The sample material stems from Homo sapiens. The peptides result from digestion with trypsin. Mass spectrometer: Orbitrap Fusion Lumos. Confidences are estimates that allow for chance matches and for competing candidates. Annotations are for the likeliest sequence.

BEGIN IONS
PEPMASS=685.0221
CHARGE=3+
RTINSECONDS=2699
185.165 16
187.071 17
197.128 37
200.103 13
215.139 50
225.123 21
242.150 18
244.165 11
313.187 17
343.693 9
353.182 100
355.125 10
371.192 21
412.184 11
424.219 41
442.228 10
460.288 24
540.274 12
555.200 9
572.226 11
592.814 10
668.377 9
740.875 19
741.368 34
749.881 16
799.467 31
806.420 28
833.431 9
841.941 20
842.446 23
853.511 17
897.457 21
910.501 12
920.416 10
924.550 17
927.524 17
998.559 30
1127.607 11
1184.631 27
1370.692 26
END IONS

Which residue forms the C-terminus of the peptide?
Lysine [K].

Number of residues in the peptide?
19 residues long.

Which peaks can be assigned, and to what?
internal GE = 187.071, internal QA = 200.103, a2 = 215.139, b2-H2O = 225.123, internal LQ = 242.150, internal LQA = 313.187, y6^2 = 343.693, b3-H2O = 353.182, b3 = 371.192, internal PEGQ = 412.184, b4-H2O = 424.219, b4 = 442.228, y4 = 460.288, internal PEGQK = 540.274, y11^2 = 592.814, y6-H2O = 668.377, y14-H2O^2 = 740.875, y14-NH3^2 = 741.368, y14^2 = 749.881, y7 = 799.467, y15^2 = 806.420, y16-NH3^2 = 833.431, y16^2 = 841.941, y16^2 13C = 842.446, y17-NH3^2 = 897.457, y8-NH3 = 910.501, y8 = 927.524, y9 = 998.559, y10 = 1127.607, y11 = 1184.631, y13 = 1370.692

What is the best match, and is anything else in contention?
* ELQALQGEGEAQLPEGQKK: 0.99

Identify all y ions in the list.
y4, y6, y7, y8, y9, y10, y11, y13, y14, y15 and y16.

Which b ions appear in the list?
b3 and b4.

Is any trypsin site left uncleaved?
Uncut after K18; total 1.

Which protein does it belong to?
Unconventional myosin-VIIa (MYO7A, Q13402), residues 1086 to 1104.